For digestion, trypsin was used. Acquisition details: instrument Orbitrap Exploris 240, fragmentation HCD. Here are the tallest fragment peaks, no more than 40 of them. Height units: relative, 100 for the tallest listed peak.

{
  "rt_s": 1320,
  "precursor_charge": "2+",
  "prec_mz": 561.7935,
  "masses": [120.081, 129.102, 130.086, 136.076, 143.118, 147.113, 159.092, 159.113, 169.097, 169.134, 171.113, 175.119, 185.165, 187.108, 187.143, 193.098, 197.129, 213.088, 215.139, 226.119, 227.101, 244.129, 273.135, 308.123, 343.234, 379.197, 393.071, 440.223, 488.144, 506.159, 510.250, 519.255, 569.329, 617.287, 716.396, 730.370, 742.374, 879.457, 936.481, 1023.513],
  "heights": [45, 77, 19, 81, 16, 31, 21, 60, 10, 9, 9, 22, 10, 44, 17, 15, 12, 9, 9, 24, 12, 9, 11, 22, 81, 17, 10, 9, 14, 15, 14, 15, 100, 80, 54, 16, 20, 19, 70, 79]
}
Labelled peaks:
147.113 y1
343.234 y3
569.329 y5
716.396 y6
879.457 y7
936.481 y8
1023.513 y9
187.108 b2
244.129 b3
129.102 y1-H2O
130.086 y1-NH3
169.097 b2-H2O
226.119 b3-H2O
159.113 a2
169.134 int(PV-CO)
197.129 int(PV)
227.101 int(PE)
308.123 int(SGY)
120.081 imm F
136.076 imm Y
Best match: VSGYFPEPVK - 99%
Mods: none
Molecular formula: C54H79N11O15
Calculated mass: 1121.5757 Da
Precursor mass error: -2.9 ppm
Cleavages seen: 7 of 9
Measured neutral mass: 1121.572 Da
Peptide ends: one end was not made by the enzyme
Residues the ladder does not order: P6-E7, P8-V9